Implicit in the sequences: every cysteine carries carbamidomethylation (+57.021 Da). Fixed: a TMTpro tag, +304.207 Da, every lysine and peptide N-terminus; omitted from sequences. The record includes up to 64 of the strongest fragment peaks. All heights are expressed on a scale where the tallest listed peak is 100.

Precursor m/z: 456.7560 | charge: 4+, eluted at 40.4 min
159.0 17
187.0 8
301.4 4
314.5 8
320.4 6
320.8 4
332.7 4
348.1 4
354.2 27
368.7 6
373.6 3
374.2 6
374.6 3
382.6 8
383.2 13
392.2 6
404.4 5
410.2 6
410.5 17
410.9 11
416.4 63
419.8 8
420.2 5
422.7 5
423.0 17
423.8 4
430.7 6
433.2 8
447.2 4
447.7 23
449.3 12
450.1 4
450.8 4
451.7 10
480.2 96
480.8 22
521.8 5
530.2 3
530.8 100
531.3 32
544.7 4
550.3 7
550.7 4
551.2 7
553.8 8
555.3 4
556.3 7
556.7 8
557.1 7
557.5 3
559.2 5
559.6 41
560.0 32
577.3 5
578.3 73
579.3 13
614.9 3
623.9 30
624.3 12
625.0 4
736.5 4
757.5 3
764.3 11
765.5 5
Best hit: SGEWTGHTGKR (99%)
Modifications: only the fixed ones | Chemical formula: C67[13C]14H128N20[15N]4O23 | Monoisotopic mass: 1822.9935 Da | Cleavages seen: 6 of 10 | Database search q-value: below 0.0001 | From protein: Glucose-6-phosphate isomerase (pgi, A0A291Q622) | Location: 138-148 | Measured neutral mass: 1822.995 Da | Residues whose order the peaks leave open: H7-R11
Explained peaks: 159.0 -> imm W; 354.2 -> y7+++; 392.2 -> b1; 416.4 -> y8+++; 433.2 -> b5++; 449.3 -> b2; 450.1 -> b2 M+1; 451.7 -> y5++; 480.2 -> y6++; 531.3 -> y7++; 550.3 -> a3; 578.3 -> b3; 579.3 -> b3 M+1; 623.9 -> y8++; 764.3 -> b4

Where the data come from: The sample is from Streptomyces formicae. Sample details: material: whole-cell biomass; medium: SFM agar; time: 5 days growth. Proteins were proteolysed with trypsin. Spectra from Orbitrap Eclipse, fragmentation method CID. MS2 resolution: low (0.5 m/z tolerance).